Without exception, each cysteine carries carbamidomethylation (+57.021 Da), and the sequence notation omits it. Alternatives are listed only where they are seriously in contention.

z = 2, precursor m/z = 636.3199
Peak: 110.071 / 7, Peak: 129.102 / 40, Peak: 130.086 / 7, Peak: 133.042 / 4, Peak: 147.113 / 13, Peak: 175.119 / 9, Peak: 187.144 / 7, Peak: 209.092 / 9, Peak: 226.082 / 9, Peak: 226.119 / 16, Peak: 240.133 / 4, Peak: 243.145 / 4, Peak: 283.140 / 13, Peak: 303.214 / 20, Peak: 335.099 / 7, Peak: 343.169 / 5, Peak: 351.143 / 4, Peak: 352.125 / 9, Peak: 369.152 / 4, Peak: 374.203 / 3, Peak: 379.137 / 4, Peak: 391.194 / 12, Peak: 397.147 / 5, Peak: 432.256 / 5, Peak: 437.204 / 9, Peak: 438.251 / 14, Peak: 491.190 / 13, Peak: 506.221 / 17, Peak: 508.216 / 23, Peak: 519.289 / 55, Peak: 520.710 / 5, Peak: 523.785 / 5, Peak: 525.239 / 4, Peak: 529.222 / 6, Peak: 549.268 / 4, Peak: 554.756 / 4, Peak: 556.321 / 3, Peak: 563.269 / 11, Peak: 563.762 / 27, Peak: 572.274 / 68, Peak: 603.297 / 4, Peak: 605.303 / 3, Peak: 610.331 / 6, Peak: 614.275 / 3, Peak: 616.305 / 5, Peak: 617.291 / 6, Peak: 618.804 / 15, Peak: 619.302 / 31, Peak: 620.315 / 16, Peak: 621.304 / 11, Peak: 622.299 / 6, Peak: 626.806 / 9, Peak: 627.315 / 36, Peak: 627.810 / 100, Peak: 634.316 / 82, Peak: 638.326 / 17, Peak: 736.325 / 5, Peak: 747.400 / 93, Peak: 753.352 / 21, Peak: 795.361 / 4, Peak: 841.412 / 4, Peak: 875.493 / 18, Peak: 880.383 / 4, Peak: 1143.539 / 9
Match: (pyro)-ENGNKLDSERK, 0.75
Neutral mass: 1270.625 Da
Peaks accounted for:
| m/z | ion |
|---|---|
| 129.10 | y1-H2O |
| 130.09 | y1-NH3 |
| 147.11 | y1 |
| 226.08 | b2 |
| 243.15 | int(NK) |
| 303.21 | y2 |
| 369.15 | a4 |
| 374.20 | y6++ |
| 379.14 | b4-H2O |
| 397.15 | b4 |
| 432.26 | y3 |
| 438.25 | y7++ |
| 508.22 | b5-NH3 |
| 519.29 | y4 |
| 523.79 | y9++ |
| 525.24 | b5 |
| 554.76 | b10-NH3++ |
| 563.27 | b10++ |
| 610.33 | a6 |
| 616.31 | y5-H2O |
| 617.29 | y5-NH3 |
| 620.32 | b6-H2O |
| 621.30 | b6-NH3 |
| 627.32 | prec-H2O++ |
| 627.81 | prec-NH3++ |
| 634.32 | y5 |
| 638.33 | b6 |
| 736.33 | b7-NH3 |
| 747.40 | y6 |
| 753.35 | b7 |
| 875.49 | y7 |

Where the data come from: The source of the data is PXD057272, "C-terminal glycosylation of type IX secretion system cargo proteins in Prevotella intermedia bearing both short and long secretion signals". Sample organism: Prevotella intermedia ATCC 25611 = DSM 20706. Recorded for this sample: strain: ATCC 25611; medium: brain-heart infusion and tryptic soy broth with hemin, vitamin K and cysteine; time: 24 h growth. Protease: trypsin. Instrument of acquisition: Orbitrap Fusion Lumos.